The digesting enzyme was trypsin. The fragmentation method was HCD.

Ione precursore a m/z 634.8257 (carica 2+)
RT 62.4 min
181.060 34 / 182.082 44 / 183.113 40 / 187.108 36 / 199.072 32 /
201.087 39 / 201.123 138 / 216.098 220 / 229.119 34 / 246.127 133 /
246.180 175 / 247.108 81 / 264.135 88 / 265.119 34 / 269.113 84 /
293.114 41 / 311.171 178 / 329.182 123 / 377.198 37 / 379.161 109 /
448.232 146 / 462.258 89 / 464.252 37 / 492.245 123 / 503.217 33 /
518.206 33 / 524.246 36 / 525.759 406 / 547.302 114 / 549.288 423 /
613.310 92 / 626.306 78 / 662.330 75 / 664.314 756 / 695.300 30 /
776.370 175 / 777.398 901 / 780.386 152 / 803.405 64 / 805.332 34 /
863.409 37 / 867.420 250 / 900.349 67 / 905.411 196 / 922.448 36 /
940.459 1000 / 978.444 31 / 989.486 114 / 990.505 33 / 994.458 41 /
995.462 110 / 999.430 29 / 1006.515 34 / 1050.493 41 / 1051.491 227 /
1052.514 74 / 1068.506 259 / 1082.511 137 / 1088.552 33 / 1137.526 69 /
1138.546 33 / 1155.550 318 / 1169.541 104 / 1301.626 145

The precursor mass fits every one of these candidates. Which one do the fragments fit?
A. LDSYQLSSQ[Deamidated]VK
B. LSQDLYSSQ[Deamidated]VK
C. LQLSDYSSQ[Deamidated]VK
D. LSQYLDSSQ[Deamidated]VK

Option: D; peptide: LSQYLDSSQ[Deamidated]VK. b and y ions matched to peaks: 5 for A, 8 for B, 4 for C and 10 for D.

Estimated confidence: 99%
Annotation: 183.113 is b2-H2O | 201.123 is b2 | 216.098 is internal SQ | 229.119 is internal LD | 246.180 is y2 | 311.171 is b3-H2O | 329.182 is b3 | 379.161 is internal SQY | 462.258 is y4 | 464.252 is a4 | 492.245 is b4 | 525.759 is y9-H2O++ | 549.288 is y5 | 626.306 is precursor-NH3++ | 664.314 is y6 | 777.398 is y7 | 922.448 is y8-H2O | 940.459 is y8 | 1051.491 is y9-NH3 | 1155.550 is y10